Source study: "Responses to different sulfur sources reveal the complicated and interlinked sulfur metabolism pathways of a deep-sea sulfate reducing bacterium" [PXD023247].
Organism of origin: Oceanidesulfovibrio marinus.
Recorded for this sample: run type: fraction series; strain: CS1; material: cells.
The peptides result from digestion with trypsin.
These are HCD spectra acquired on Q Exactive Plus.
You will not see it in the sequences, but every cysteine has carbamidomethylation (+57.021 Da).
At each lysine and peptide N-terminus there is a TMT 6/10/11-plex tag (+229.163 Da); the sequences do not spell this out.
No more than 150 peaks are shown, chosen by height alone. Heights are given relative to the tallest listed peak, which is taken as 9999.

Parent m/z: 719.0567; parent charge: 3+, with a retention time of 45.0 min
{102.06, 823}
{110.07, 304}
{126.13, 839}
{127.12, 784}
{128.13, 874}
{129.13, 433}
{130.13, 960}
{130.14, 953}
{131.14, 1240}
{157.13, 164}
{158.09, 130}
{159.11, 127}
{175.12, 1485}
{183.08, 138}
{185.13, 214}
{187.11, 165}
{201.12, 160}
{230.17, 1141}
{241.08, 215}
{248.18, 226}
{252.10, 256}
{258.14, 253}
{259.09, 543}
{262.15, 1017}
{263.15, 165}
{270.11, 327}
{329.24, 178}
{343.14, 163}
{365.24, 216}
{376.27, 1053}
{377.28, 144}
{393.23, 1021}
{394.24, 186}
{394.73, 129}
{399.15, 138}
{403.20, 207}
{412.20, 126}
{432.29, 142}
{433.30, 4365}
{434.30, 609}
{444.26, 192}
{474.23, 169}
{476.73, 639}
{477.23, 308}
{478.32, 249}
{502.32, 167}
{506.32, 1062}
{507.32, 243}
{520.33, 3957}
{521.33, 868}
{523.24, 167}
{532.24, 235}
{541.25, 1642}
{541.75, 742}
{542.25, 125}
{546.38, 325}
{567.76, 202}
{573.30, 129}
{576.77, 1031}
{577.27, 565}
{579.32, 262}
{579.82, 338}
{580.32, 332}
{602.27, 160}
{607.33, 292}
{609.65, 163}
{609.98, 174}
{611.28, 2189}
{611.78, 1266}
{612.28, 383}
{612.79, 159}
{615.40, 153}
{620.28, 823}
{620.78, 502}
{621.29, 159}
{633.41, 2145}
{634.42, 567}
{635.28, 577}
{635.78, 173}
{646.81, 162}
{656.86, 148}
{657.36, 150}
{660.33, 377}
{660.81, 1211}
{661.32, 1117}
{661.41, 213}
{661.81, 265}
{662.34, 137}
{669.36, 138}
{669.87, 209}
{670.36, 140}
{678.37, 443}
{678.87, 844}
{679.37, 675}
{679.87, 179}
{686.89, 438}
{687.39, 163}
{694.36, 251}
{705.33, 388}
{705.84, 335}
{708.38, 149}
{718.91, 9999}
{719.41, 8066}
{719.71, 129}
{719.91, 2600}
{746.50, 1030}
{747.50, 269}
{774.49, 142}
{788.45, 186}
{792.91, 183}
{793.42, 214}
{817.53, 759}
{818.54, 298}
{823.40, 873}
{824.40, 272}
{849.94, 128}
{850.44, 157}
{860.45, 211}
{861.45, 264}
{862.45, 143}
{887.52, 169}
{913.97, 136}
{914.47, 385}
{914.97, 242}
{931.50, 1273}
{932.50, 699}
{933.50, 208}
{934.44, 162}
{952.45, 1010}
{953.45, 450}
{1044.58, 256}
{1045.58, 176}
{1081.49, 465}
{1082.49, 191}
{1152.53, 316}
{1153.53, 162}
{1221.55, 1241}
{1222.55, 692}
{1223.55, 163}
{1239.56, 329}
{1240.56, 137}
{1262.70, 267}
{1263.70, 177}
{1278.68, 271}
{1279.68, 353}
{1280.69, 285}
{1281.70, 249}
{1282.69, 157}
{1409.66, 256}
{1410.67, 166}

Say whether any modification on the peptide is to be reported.
No, none to report.

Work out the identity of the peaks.
y1	376.27
y2	433.30
y3	520.33
y4	633.41
y5	746.50
y6	817.53
y8^2+	502.32
y15^3+	609.65
b1	329.24
b3	607.33
b4	694.36
b5	823.40
b6	952.45
b7	1081.49
b8	1152.53
b9	1239.56
b11	1409.66
y4-H2O	615.40
y5-NH3^2+	365.24
b6-H2O	934.44
b9-H2O	1221.55
ASV internal	258.14
imm(E)	102.06
cleaved tag	230.17
reporter ion	126.13
reporter ion	127.12
reporter ion	128.13
reporter ion	129.13
reporter ion	130.13
reporter ion	130.14
reporter ion	131.14
y1 13C	377.28
y2 13C	434.30
y3 13C	521.33
y15^3+ 13C	609.98
y4 13C	634.42
y5 13C	747.50
y6 13C	818.54
b5 13C	824.40
b6 13C	953.45
b7 13C	1082.49
b8 13C	1153.53
b9-H2O 13C	1222.55
b9-H2O 13C2	1223.55
b9 13C	1240.56
b11 13C	1410.67

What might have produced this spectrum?
VYDSEEEASVAILSGK
Chance of being right: 0.99
Likely also present: YIPQGVLFDR, charge 2, m/z 718.91; its peaks: y1 175.12, b2 506.32, b5 788.45, b6 887.52, y8 931.50, y9 1044.58, b9 1262.70